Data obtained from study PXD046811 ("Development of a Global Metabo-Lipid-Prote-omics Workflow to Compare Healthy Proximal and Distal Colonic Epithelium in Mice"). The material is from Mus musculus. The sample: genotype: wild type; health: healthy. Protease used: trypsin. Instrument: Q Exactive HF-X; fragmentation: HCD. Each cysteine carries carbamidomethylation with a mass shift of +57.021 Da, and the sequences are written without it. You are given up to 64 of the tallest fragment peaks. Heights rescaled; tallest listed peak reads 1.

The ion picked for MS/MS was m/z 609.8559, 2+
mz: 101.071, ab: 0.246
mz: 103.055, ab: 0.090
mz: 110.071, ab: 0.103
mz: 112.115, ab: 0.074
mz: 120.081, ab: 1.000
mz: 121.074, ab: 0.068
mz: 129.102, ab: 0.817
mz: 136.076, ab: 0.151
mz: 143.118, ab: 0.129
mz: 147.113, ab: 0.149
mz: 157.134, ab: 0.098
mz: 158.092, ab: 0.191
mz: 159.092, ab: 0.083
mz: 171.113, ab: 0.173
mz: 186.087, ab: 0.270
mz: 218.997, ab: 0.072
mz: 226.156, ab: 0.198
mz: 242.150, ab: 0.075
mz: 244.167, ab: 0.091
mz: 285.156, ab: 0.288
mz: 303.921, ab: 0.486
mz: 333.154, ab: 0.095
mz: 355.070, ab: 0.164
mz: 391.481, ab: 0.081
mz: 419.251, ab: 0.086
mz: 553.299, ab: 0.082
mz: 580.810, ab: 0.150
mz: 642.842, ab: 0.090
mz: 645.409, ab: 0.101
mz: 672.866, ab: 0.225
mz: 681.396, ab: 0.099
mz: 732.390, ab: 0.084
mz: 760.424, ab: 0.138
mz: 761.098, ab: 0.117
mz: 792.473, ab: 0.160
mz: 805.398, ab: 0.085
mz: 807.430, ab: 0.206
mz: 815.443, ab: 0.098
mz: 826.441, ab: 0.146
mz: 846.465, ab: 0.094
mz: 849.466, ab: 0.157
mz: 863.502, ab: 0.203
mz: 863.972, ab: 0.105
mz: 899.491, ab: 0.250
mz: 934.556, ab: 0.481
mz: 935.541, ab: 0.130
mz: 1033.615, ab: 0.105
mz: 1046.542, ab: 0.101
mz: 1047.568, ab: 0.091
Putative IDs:
1) NAVAAFLLMLR (confidence 0.99)
Mods: none
Chemical formula: C56H95N15O13S
Backbone bonds with an ion: 6 of 10
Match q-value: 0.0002
Ions assigned: 120.081 F immonium, 934.556 y8, 285.156 b3, 186.087 b2, 863.502 y7, 158.092 a2, 792.473 y6, 1033.615 y9, 645.409 y5, 419.251 y3, 242.150 AVA internal